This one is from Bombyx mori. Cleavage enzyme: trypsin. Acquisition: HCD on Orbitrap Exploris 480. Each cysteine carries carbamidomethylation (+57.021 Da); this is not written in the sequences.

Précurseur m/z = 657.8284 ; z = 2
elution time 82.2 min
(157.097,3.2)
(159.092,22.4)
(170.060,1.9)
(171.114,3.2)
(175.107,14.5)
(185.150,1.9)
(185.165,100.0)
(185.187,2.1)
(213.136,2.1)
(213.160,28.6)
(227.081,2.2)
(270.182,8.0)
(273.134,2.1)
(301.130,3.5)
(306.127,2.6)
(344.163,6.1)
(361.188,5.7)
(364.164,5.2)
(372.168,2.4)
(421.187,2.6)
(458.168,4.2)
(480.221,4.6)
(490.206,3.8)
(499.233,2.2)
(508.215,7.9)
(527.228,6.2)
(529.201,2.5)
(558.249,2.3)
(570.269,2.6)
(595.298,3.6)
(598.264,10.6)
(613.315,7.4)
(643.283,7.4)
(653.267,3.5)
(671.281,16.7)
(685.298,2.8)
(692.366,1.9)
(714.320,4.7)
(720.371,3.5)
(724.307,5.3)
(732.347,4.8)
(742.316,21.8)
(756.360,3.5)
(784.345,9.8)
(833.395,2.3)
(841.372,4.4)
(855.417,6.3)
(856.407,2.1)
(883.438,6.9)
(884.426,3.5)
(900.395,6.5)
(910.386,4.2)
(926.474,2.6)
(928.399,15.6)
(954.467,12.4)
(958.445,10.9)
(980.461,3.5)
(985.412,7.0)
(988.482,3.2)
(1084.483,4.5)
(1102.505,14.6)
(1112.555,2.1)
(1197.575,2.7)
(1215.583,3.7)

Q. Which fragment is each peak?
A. 157.10 = y2-18, 159.09 = W immonium, 171.11 = IG internal, 175.11 = y2, 185.17 = a2, 213.16 = b2, 270.18 = b3, 273.13 = HY-28 internal, 301.13 = HY internal, 361.19 = y3, 364.16 = PEH internal, 372.17 = HYA internal, 421.19 = YAW internal, 527.23 = PEHY internal, 558.25 = HYAW internal, 595.30 = y5, 598.26 = PEHYA internal, 720.37 = b7, 732.35 = y6, 784.35 = PEHYAW internal, 883.44 = b8, 926.47 = a9, 954.47 = b9, 958.45 = y8, 1084.48 = y10-18, 1102.51 = y10, 1197.58 = b11, 1215.58 = y11

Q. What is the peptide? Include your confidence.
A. VIGSPEHYAWGV (confidence 99%)

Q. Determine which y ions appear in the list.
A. y2, y3, y5, y6, y8, y10 and y11.